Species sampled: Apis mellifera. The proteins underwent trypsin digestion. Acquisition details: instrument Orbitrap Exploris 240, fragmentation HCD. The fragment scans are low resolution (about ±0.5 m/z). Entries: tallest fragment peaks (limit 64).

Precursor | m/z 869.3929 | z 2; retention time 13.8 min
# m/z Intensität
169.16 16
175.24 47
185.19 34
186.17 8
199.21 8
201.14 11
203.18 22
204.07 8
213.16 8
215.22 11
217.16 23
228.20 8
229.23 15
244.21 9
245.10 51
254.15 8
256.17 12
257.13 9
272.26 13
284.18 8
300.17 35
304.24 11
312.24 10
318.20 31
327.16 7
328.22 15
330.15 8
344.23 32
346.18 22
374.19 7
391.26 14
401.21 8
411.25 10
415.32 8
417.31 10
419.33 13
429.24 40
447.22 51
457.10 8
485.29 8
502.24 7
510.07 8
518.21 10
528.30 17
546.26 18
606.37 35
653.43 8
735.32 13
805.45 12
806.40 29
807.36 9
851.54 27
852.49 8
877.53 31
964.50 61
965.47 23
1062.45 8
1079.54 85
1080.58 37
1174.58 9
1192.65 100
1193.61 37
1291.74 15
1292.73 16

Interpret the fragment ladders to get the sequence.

The precursor at m/z 869.3929, charge 2+, has a neutral mass of 1736.771 Da.

y ladder, starting at 19.018 for water plus a proton, read from the C-terminus:
y1 175.24: +156.22 = R
y2 304.24: +129.00 = E
y3 391.26: +87.02 = S
y5 606.37: +215.11 = perhaps K/Q + S, or N + T (order unknown)
y6 735.32: +128.95 = E
y7 806.40: +71.08 = A
y8 877.53: +71.13 = A
y9 964.50: +86.97 = S
y10 1079.54: +115.04 = D
y11 1192.65: +113.11 = L/I
y12 1291.74: +99.09 = V
End of the y ladder to MH+: 446.04 = a stretch of undetermined residues

b series, N-terminal residue first, counted from a proton (1.007):
b2 203.18: +202.17 = perhaps A + M, or C + V, or D + S, or T + T (order unknown)
b3 318.20: +115.02 = D
b4 447.22: +129.02 = E
b5 546.26: +99.04 = V

These singly charged ions give only part of the sequence: [202.17]DEVLDSAAE[215.11]SER. Leu and Ile weigh the same, so both are written L.

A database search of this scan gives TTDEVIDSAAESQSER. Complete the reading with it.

TT weighs 202.095, for the gap of 202.17.
SQ weighs 215.091, for the gap of 215.11.
Total: 1736.770 Da calculated, 1736.771 Da from the precursor.

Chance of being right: 0.99
Annotation: 175.24: y1, 185.19: b2-H2O, 203.18: b2, 300.17: b3-H2O, 304.24: y2, 318.20: b3, 374.19: y3-NH3, 391.26: y3, 419.33: a4, 429.24: b4-H2O, 447.22: b4, 502.24: y4-NH3, 528.30: b5-H2O, 546.26: b5, 606.37: y5, 735.32: y6, 806.40: y7, 807.36: y7 M+1, 877.53: y8, 964.50: y9, 965.47: y9 M+1, 1079.54: y10, 1080.58: y10 M+1, 1174.58: y11-H2O, 1192.65: y11, 1193.61: y11 M+1, 1291.74: y12